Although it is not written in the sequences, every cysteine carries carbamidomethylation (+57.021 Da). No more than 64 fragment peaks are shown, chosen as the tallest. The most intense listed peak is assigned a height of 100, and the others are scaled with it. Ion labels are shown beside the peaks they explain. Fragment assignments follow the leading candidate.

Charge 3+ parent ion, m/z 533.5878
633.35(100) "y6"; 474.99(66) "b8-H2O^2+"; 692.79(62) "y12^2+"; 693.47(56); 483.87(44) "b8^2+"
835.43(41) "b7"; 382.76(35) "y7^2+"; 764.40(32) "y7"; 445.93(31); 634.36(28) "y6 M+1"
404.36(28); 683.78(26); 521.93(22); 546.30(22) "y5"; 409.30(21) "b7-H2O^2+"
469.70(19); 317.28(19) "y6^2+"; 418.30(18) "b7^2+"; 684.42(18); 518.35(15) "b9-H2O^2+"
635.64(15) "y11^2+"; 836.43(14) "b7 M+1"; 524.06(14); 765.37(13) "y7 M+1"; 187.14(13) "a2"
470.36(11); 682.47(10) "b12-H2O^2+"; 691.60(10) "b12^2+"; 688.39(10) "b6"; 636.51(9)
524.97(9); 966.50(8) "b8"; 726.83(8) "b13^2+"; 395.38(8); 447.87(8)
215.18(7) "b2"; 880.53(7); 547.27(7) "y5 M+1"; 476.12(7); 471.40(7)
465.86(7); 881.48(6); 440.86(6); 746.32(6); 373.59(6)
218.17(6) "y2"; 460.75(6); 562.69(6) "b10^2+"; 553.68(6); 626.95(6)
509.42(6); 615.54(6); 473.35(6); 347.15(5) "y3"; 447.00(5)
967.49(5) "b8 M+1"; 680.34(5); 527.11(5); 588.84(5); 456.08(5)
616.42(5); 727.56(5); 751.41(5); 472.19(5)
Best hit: TLDRDSFMSAQEAK 99%
Calculated monoisotopic mass: 1597.7406 Da
Error: +0.6 ppm
Intensity explained: 62%
Cleavages seen: 10 of 13
Protein: ATP-dependent Clp protease proteolytic subunit (CHLRE_12g521450v5, A0A2K3D435)
Taxon: Chlamydomonas reinhardtii
Residues whose order the peaks leave open: T1-L2, R4-S6

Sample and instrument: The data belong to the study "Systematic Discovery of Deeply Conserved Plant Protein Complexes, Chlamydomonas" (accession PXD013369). The sample was obtained from Chlamydomonas reinhardtii. Sample conditions: run type: fraction series; strain: UTEX 2337 (cell wall-less); material: whole cells; extract: nuclear extract (CelLytic PN kit); method: size exclusion fractionation (BioSep-SEC-s4000), Orbitrap Fusion; fraction: 27. Enzyme: trypsin. MS2 resolution: low (0.5 m/z tolerance).